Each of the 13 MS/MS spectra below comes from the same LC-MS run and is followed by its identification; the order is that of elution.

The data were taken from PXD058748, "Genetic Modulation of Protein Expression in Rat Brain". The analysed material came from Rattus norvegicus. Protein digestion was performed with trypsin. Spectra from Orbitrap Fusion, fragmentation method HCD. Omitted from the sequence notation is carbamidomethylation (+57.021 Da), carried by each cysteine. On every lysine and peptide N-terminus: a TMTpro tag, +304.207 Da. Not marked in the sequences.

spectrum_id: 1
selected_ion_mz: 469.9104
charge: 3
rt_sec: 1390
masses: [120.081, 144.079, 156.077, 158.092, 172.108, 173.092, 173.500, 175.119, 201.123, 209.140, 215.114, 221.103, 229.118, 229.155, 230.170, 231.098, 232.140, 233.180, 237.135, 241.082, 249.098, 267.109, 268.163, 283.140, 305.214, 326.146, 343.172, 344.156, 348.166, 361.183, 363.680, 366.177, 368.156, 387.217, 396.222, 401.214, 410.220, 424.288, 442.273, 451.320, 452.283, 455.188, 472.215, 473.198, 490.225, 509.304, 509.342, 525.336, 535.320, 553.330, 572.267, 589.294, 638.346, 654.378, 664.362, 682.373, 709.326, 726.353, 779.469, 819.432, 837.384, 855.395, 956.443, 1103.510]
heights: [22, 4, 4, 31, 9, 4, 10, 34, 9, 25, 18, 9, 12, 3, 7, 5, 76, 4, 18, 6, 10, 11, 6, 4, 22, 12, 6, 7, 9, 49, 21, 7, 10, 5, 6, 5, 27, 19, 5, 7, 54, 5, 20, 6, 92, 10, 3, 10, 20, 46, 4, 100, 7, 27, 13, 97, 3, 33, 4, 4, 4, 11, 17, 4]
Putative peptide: FTEHVEEGR
Confidence: 99%
Calculated monoisotopic mass: 1406.7115 Da
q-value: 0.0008
Protein: Flavin-containing monooxygenase 1 (Fmo1, P36365)
Residues: 43-51
Peak identities:
mz,ion
120.081,immonium F
158.092,y1-NH3
175.119,y1
201.123,int. VE-CO
209.140,int. HV-CO
215.114,y2-NH3
229.118,int. VE
231.098,int. TE
232.140,y2
237.135,int. HV
249.098,int. EH-H2O
267.109,int. EH
305.214,whole tag
343.172,y3-H2O
344.156,y3-NH3
348.166,int. EHV-H2O
361.183,y3
363.680,y6²⁺
366.177,int. EHV
368.156,int. TEH
401.214,b4-H2O²⁺
410.220,b4²⁺
424.288,a1
452.283,b1
472.215,y4-H2O
473.198,y4-NH3
490.225,y4
525.336,a2
535.320,b2-H2O
553.330,b2
572.267,y5-NH3
589.294,y5
654.378,a3
664.362,b3-H2O
682.373,b3
709.326,y6-NH3
726.353,y6
819.432,b4
837.384,y7-H2O
855.395,y7
956.443,y8

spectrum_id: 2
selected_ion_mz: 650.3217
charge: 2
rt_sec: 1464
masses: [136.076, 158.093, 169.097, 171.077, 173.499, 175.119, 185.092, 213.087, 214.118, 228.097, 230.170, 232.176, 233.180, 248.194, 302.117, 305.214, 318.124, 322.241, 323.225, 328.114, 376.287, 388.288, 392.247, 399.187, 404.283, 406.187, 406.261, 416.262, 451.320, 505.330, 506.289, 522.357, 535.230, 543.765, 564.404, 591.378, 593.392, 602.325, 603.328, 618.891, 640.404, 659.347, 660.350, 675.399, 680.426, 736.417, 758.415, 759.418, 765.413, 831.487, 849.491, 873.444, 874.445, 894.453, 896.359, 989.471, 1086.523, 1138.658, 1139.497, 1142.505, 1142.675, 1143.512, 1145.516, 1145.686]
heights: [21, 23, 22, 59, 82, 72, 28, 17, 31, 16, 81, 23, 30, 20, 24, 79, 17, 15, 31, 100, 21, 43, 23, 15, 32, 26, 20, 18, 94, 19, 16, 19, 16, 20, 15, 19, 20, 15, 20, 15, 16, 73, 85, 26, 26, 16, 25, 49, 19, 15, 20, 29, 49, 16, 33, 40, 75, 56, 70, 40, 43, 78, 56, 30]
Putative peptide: VTMEEACR
Confidence: 90%
Calculated monoisotopic mass: 1298.6283 Da
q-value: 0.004
Protein: Choline-phosphate cytidylyltransferase A (Pcyt1a, P19836)
Residues: 62-69
Peak identities:
mz,ion
158.093,y1-NH3
175.119,y1
305.214,whole tag
318.124,y2-NH3
376.287,a1
404.283,b1
406.187,y3
505.330,b2
535.230,y4
765.413,b4
894.453,b5
896.359,y7

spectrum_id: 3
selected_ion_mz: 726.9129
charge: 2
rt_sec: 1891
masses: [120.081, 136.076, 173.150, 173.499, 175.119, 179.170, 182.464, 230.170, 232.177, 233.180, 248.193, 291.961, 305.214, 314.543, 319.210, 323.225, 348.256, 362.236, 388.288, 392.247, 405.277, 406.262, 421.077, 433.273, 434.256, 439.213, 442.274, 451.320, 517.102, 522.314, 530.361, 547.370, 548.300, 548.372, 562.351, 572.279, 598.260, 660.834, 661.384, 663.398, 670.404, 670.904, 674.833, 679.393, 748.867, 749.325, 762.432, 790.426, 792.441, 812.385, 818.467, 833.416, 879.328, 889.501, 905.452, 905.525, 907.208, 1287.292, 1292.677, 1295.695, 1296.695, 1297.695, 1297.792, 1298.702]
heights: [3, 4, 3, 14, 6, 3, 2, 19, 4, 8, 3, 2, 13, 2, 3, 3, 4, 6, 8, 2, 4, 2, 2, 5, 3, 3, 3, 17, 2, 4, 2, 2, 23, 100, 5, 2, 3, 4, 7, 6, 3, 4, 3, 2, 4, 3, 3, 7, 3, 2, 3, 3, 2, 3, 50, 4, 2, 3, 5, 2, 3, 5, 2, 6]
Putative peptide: GADLEDPK
Confidence: 99%
Calculated monoisotopic mass: 1451.8117 Da
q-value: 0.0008
Peak identities:
mz,ion
305.214,whole tag
362.236,b1
405.277,a2
433.273,b2
451.320,y1
530.361,y2-H2O
548.300,b3
548.372,y2
661.384,b4
663.398,y3
762.432,a5
790.426,b5
792.441,y4
905.452,b6
905.525,y5

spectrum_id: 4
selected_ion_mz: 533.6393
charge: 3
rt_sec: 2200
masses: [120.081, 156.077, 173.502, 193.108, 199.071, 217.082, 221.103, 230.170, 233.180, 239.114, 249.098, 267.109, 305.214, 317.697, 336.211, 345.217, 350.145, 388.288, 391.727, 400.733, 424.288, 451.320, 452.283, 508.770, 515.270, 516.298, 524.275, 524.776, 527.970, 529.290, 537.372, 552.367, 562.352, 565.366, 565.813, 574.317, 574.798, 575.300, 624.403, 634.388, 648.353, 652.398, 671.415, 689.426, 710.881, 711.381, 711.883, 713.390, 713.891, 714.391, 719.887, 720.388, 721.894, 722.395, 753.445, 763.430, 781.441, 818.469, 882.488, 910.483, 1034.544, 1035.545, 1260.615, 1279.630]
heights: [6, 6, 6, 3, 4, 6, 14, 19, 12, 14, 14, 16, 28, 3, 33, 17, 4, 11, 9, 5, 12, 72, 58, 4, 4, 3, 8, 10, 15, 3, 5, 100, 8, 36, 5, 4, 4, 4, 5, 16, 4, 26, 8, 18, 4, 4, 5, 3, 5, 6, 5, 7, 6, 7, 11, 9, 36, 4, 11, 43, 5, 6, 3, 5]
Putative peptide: FLSEEHTK
Confidence: 99%
Calculated monoisotopic mass: 1597.8961 Da
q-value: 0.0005
Protein: Solute carrier family 7, member 14 (Slc7a14, D3ZSU3)
Residues: 443-450
Peak identities:
mz,ion
120.081,immonium F
199.071,int. SE-H2O
217.082,int. SE
221.103,int. HT-H2O
239.114,int. HT
249.098,int. EH-H2O
267.109,int. EH
305.214,whole tag
336.211,y3-H2O²⁺
345.217,y3²⁺
400.733,y4-H2O²⁺
424.288,a1
451.320,y1
452.283,b1
508.770,y6-H2O²⁺
515.270,b6-H2O²⁺
524.275,b6²⁺
524.776,b6²⁺+i
537.372,a2
552.367,y2
565.366,b2
574.317,y7²⁺
574.798,b7²⁺
575.300,b7²⁺+i
624.403,a3
634.388,b3-H2O
652.398,b3
671.415,y3-H2O
689.426,y3
753.445,a4
763.430,b4-H2O
781.441,b4
818.469,y4
882.488,a5
910.483,b5
1034.544,y6
1035.545,y6+i

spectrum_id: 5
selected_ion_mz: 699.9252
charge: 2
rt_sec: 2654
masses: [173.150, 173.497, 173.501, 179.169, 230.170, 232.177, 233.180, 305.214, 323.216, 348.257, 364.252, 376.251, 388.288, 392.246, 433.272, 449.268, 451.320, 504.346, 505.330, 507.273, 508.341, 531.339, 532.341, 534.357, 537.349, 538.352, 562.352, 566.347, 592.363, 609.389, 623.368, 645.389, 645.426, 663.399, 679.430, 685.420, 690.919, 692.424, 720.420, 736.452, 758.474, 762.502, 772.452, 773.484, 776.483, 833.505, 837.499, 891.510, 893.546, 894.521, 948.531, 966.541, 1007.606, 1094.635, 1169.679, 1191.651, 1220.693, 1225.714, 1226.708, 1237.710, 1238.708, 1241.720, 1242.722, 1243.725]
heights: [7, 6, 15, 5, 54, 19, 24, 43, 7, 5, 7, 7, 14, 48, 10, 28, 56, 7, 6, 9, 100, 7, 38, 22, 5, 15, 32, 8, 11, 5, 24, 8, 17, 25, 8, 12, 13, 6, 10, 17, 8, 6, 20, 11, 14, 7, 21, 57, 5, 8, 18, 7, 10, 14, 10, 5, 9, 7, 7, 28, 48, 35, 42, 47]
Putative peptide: SGITLDGK
Confidence: 99%
Calculated monoisotopic mass: 1397.8375 Da
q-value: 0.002
Protein: Monofunctional C1-tetrahydrofolate synthase, mitochondrial (Mthfd1l, B2GUZ3)
Residues: 213-220
Peak identities:
mz,ion
305.214,whole tag
364.252,a1
392.246,b1
449.268,b2
451.320,y1
508.341,y2
534.357,a3
562.352,b3
623.368,y3
645.389,b4-H2O
663.399,b4
690.919,precursor-H2O²⁺
736.452,y4
758.474,b5-H2O
776.483,b5
837.499,y5
891.510,b6
948.531,b7
1007.606,y7
Looks chimeric with: AGVIQTSTEHSFSK (3+, m/z 700.72): b2 433.272, b3 532.341, y2 538.352, b4 645.426, y3 685.420, y4 772.452, b5 773.484, b9 1191.651

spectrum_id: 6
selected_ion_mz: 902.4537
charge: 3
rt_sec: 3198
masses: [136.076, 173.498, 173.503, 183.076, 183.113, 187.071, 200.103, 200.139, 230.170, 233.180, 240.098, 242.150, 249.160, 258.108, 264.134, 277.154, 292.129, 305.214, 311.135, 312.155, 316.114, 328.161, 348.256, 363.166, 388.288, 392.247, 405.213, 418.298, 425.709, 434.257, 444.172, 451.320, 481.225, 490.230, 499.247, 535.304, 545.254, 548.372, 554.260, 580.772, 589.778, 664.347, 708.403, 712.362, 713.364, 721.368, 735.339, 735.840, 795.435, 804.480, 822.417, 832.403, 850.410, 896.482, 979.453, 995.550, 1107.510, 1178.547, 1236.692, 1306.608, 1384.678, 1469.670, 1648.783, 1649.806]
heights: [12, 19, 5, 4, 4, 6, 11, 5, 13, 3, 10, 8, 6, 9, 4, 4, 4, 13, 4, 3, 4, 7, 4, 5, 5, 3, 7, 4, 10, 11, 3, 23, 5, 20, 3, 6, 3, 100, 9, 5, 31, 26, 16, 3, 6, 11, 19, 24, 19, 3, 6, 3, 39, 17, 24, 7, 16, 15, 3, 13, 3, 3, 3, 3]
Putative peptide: ETEGEEQAQYLQVTSCPK
Confidence: 99%
Calculated monoisotopic mass: 2704.3511 Da
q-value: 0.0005
Protein: Potassium voltage-gated channel subfamily A member 2 (Kcna2, P63142)
Residues: 420-437
Peak identities:
mz,ion
136.076,immonium Y
187.071,int. EG
200.103,int. QA
240.098,int. EQ-H2O
242.150,int. LQ
249.160,int. YL-CO
258.108,int. EQ
264.134,int. QY-CO
277.154,int. YL
292.129,int. QY
305.214,whole tag
316.114,int. EGE
328.161,int. QAQ
363.166,int. AQY
405.213,int. QYL
434.257,b1
444.172,int. GEEQ
451.320,y1
535.304,b2
548.372,y2
664.347,b3
708.403,y3
721.368,b4
795.435,y4
822.417,a5
832.403,b5-H2O
850.410,b5
896.482,y5
979.453,b6
995.550,y6
1107.510,b7
1178.547,b8
1236.692,y8
1306.608,b9
1469.670,b10

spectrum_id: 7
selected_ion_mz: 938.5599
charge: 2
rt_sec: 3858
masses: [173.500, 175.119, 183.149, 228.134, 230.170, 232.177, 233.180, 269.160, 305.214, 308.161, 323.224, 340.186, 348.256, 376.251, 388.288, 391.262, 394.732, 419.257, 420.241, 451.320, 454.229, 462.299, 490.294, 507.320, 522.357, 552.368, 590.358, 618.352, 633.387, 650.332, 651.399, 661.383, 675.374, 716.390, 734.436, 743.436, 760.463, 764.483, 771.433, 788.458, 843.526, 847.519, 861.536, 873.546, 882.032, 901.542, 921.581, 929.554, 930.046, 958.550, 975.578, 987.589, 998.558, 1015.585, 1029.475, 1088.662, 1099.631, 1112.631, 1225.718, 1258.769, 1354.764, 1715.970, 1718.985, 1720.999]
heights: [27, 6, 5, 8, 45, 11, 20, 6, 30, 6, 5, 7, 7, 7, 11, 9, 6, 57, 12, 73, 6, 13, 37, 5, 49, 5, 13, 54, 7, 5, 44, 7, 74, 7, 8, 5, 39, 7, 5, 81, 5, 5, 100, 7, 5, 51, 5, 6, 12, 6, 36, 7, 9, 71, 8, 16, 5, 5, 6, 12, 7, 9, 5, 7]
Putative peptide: NAQGIINPIEAK
Confidence: 99%
Calculated monoisotopic mass: 1875.1075 Da
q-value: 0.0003
Protein: Tuftelin-interacting protein 11 (Tfip11, Q5U2Y6)
Residues: 171-182
Peak identities:
mz,ion
228.134,int. IN
305.214,whole tag
340.186,int. PIE
391.262,a1
419.257,b1
451.320,y1
454.229,int. NPIE
462.299,a2
490.294,b2
522.357,y2
590.358,a3
618.352,b3
633.387,y3-H2O
651.399,y3
675.374,b4
760.463,a5
764.483,y4
771.433,b5-NH3
788.458,b5
843.526,y5-H2O
861.536,y5
873.546,a6
901.542,b6
929.554,precursor-H2O²⁺
930.046,precursor-NH3²⁺
958.550,y6-NH3
975.578,y6
987.589,a7
998.558,b7-NH3
1015.585,b7
1088.662,y7
1112.631,b8
1225.718,b9
1258.769,y9
1354.764,b10

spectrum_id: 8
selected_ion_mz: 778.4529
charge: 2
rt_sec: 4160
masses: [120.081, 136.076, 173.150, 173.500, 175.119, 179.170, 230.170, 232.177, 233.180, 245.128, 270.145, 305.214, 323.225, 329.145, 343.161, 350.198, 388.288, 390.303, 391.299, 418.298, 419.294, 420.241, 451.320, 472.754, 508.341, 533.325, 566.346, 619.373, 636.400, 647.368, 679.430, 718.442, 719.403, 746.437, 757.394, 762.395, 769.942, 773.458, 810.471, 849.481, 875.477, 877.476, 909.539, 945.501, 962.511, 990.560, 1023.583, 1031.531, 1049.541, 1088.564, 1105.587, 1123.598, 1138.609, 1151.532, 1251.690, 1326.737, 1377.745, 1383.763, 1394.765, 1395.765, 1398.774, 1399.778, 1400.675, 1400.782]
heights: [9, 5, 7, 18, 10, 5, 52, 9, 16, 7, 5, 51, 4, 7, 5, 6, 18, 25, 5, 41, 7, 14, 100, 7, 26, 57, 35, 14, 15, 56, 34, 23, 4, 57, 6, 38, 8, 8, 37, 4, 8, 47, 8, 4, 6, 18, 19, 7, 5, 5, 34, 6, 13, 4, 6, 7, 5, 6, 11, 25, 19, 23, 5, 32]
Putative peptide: LDNVMLDK
Confidence: 99%
Calculated monoisotopic mass: 1554.8937 Da
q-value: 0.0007
Protein: Protein kinase C delta type (Prkcd, P09215)
Residues: 474-481
Peak identities:
mz,ion
305.214,whole tag
329.145,int. DNV
390.303,a1
418.298,b1
451.320,y1
533.325,b2
566.346,y2
619.373,a3
647.368,b3
679.430,y3
718.442,a4
746.437,b4
769.942,precursor-NH3²⁺
810.471,y4
849.481,a5
877.476,b5
909.539,y5
990.560,b6
1023.583,y6
1088.564,b7-NH3
1105.587,b7
1138.609,y7

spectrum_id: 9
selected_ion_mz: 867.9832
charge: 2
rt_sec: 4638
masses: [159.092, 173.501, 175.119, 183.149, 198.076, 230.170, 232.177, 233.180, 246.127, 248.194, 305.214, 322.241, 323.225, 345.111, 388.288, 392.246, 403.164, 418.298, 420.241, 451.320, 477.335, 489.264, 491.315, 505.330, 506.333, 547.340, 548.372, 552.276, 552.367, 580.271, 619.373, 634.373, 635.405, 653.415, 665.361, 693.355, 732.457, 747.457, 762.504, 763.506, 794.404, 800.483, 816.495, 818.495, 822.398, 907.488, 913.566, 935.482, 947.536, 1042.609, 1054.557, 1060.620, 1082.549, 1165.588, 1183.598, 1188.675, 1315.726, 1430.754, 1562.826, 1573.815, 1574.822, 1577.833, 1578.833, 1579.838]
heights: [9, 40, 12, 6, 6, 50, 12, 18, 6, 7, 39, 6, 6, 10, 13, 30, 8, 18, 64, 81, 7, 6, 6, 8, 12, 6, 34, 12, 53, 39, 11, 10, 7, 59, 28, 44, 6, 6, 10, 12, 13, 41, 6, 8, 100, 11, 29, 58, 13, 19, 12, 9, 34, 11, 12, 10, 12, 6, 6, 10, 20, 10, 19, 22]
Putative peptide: DCIELFTTK
Confidence: 99%
Calculated monoisotopic mass: 1733.9519 Da
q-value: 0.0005
Protein: Ubiquitin carboxyl-terminal hydrolase 15 (Usp15, Q9R085)
Residues: 761-769
Peak identities:
mz,ion
305.214,whole tag
392.246,a1
403.164,int. CIE
420.241,b1
451.320,y1
552.276,a2
552.367,y2
580.271,b2
635.405,y3-H2O
653.415,y3
665.361,a3
693.355,b3
794.404,a4
800.483,y4
822.398,b4
907.488,a5
913.566,y5
935.482,b5
1042.609,y6
1054.557,a6
1082.549,b6
1165.588,b7-H2O
1183.598,b7
1315.726,y8

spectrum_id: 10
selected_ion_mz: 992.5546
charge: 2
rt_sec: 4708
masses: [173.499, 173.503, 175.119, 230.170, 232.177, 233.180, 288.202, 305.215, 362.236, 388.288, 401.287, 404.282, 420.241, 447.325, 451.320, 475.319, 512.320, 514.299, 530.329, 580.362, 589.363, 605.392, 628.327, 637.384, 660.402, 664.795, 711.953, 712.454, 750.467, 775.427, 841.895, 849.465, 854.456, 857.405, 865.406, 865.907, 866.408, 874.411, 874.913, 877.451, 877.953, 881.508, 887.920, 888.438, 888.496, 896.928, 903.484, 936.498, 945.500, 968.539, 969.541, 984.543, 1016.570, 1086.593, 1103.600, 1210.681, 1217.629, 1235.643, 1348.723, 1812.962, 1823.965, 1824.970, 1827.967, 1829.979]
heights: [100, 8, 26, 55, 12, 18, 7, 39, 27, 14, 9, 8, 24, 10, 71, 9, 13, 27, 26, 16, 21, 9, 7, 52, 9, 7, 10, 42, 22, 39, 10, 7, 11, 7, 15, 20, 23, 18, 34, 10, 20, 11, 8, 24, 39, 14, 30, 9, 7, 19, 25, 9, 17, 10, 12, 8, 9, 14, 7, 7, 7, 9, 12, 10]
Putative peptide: GLNADQLSMLGEK
Confidence: 99%
Calculated monoisotopic mass: 1983.0956 Da
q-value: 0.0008
Peak identities:
mz,ion
305.215,whole tag
362.236,b1
447.325,a2
451.320,y1
475.319,b2
580.362,y2
589.363,b3
637.384,y3
660.402,b4
750.467,y4
775.427,b5
881.508,y5
903.484,b6
968.539,y6
1016.570,b7
1103.600,b8

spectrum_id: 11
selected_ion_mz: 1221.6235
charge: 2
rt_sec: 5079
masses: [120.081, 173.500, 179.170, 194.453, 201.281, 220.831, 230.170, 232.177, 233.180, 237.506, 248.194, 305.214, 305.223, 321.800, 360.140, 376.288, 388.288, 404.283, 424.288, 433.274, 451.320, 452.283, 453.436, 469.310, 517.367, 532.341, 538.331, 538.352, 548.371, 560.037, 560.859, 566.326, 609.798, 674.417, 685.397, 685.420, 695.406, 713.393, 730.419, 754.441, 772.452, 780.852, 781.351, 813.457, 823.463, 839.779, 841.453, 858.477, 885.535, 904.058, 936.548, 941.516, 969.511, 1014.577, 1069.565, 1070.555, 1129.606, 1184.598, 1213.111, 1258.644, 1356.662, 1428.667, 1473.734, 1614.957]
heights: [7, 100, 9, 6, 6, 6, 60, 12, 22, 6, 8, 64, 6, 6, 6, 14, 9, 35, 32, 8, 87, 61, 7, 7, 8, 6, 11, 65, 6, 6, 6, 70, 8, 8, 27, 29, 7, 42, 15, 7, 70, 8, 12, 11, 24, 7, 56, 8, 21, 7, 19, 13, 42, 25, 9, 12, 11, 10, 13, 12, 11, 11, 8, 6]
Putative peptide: FNFQQTNEDELSFSK
Confidence: 99%
Calculated monoisotopic mass: 2441.2360 Da
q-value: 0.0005
Protein: Rho guanine nucleotide exchange factor 7 (Arhgef7, O55043)
Residues: 15-29
Peak identities:
mz,ion
120.081,immonium F
305.214,whole tag
424.288,a1
451.320,y1
452.283,b1
538.331,a2
538.352,y2
566.326,b2
685.397,a3
685.420,y3
713.393,b3
754.441,y4-H2O
772.452,y4
813.457,a4
841.453,b4
885.535,y5
941.516,a5
969.511,b5
1014.577,y6
1070.555,b6
1129.606,y7
1184.598,b7
1213.111,precursor-NH3²⁺
1258.644,y8
1428.667,b9
1473.734,y10

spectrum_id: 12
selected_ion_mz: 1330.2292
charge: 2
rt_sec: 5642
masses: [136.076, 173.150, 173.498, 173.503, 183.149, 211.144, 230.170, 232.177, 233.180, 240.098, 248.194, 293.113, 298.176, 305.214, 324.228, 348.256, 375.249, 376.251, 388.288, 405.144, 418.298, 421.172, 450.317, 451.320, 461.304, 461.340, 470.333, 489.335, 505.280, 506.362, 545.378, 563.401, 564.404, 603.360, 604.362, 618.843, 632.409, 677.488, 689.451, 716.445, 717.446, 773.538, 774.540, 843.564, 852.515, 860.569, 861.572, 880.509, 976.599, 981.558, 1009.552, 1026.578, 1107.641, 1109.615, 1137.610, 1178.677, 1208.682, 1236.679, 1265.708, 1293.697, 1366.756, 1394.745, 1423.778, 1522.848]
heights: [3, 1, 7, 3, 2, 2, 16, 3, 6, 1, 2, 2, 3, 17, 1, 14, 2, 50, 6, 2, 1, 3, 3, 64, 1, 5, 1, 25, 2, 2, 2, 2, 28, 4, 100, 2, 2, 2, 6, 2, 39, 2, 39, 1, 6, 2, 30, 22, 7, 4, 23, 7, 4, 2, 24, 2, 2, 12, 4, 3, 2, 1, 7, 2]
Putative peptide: AIDIYEQVGTSAMDSPLLK
Confidence: 99%
Calculated monoisotopic mass: 2658.4436 Da
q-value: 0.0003
Protein: Alpha-soluble NSF attachment protein (Napa, P54921)
Residues: 181-199
Peak identities:
mz,ion
136.076,immonium Y
183.149,int. PL-CO
211.144,int. PL
293.113,int. YE
298.176,int. SPL
305.214,whole tag
324.228,int. PLL
348.256,a1
376.251,b1
405.144,int. SAMD
421.172,int. YEQ
451.320,y1
461.340,a2
489.335,b2
564.404,y2
604.362,b3
677.488,y3
689.451,a4
717.446,b4
774.540,y4
843.564,y5-H2O
852.515,a5
861.572,y5
880.509,b5
976.599,y6
981.558,a6
1009.552,b6
1107.641,y7
1109.615,a7
1137.610,b7
1178.677,y8
1208.682,a8
1236.679,b8
1265.708,y9
1293.697,b9
1366.756,y10
1394.745,b10
1423.778,y11
1522.848,y12

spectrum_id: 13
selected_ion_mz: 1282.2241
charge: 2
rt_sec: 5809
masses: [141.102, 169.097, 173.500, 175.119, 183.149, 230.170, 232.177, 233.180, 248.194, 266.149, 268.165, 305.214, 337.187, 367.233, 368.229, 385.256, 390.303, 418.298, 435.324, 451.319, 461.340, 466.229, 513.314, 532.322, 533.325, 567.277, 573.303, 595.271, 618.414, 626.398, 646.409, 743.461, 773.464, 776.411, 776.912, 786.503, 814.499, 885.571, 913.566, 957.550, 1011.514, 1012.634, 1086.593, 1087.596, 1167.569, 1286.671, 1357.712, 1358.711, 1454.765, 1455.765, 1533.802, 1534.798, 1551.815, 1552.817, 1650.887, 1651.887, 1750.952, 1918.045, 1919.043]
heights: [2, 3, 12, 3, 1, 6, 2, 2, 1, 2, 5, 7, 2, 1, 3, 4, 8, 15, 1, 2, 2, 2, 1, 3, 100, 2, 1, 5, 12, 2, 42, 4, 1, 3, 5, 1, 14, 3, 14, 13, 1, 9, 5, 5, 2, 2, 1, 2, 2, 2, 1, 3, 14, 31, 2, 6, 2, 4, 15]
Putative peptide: LDIPAVVPPAAEEPSFLQPLR
Confidence: 99%
Calculated monoisotopic mass: 2562.4382 Da
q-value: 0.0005
Protein: Inactive rhomboid protein 1 (Rhbdf1, Q499S9)
Residues: 22-42
Peak identities:
mz,ion
141.102,int. PA-CO
169.097,int. PA
175.119,y1
266.149,int. PPA
268.165,int. PAV
305.214,whole tag
337.187,int. PPAA
367.233,int. PAVV
368.229,y3-NH3
385.256,y3
390.303,a1
418.298,b1
466.229,int. PPAAE
513.314,y4
533.325,b2
573.303,int. PSFLQ
595.271,int. PPAAEE
618.414,a3
626.398,y5
646.409,b3
743.461,b4
773.464,y6
776.411,y14²⁺
776.912,y14²⁺+i
786.503,a5
814.499,b5
885.571,a6
913.566,b6
957.550,y8
1012.634,b7
1086.593,y9
1087.596,y9+i
1286.671,y11
1357.712,y12
1358.711,y12+i
1454.765,y13
1455.765,y13+i
1533.802,y14-H2O
1534.798,y14-NH3
1551.815,y14
1650.887,y15
1918.045,y18